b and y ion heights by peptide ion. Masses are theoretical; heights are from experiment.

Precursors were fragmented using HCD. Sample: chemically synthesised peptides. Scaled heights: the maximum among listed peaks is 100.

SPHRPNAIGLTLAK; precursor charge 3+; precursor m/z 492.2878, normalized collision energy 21
147.113|16 <y1+>
185.092|34 <b2+>
218.150|9 <y2+>
239.630|6 <b4++>
288.156|1 <b5++>
322.151|6 <b3+>
331.234|2 <y3+>
358.239|2 <y7++>
380.696|18 <b7++>
432.282|3 <y4+>
437.238|32 <b8++>
465.749|5 <b9++>
478.252|6 <b4+>
499.306|15 <y10++>
522.291|6 <b10++>
545.366|3 <y5+>
572.815|18 <b11++>
577.356|23 <y11++>
602.387|29 <y6+>
629.357|8 <b12++>
645.886|100 <y12++>
664.875|11 <b13++>
694.412|4 <y13++>
760.385|4 <b7+>
786.508|1 <y8+>
900.551|1 <y9+>
997.604|2 <y10+>

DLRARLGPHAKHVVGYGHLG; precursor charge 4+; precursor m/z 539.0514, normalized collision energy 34
189.123|36 <y2+>
229.118|5 <b2+>
326.182|20 <y3+>
383.204|12 <y4+>
405.907|8 <b11+++>
440.262|6 <b8++>
451.593|34 <b12+++>
469.746|17 <y9++>
484.616|60 <b13+++>
508.791|12 <b9++>
517.639|21 <b14+++>
544.310|11 <b10++>
591.001|8 <b16+++>
603.289|46 <y6+>
608.357|100 <b11++>
610.008|57 <b17+++>
655.694|49 <b18+++>
676.887|22 <b12++>
686.368|9 <y13++>
702.357|63 <y7+>
801.425|18 <y8+>
914.508|18 <b17++>

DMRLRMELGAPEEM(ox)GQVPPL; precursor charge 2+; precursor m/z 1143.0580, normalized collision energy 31
229.155|25 <y2+>
326.207|100 <y3+>
403.176|2 <b3+>
425.276|3 <y4+>
672.361|2 <b5+>
700.345|3 <b12++>
764.866|11 <b13++>
885.432|2 <y16++>
930.924|12 <b16++>
932.444|4 <b7+>
980.458|17 <b17++>
1045.528|2 <b8+>
1085.545|40 <y19++>
1102.550|19 <b9+>
1173.587|3 <b10+>

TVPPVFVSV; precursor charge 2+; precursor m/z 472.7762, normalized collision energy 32
118.086|15 <y1+>
201.123|13 <b2+>
205.118|100 <y2+>
641.366|8 <b6+>
740.434|2 <b7+>
744.429|16 <y7+>

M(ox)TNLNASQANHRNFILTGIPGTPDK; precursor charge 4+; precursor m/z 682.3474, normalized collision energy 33
147.113|12 <y1+>
249.090|16 <b2+>
262.140|3 <y2+>
307.661|40 <y6++>
359.193|37 <y3+>
363.133|5 <b3+>
443.237|2 <y9++>
460.240|4 <y4+>
476.217|2 <b4+>
517.262|10 <y5+>
539.251|5 <b14+++>
576.946|4 <b15+++>
614.314|100 <y6+>
614.641|2 <b16+++>
727.398|6 <y7+>
751.057|3 <y21+++>
784.420|10 <y8+>
808.373|11 <b14++>
826.766|4 <y23+++>
860.449|5 <y24+++>
864.915|13 <b15++>
885.468|17 <y9+>
890.479|5 <y16++>
921.457|6 <b16++>
925.997|4 <y17++>
998.552|12 <y10+>
1000.492|10 <b18++>
1033.542|3 <y19++>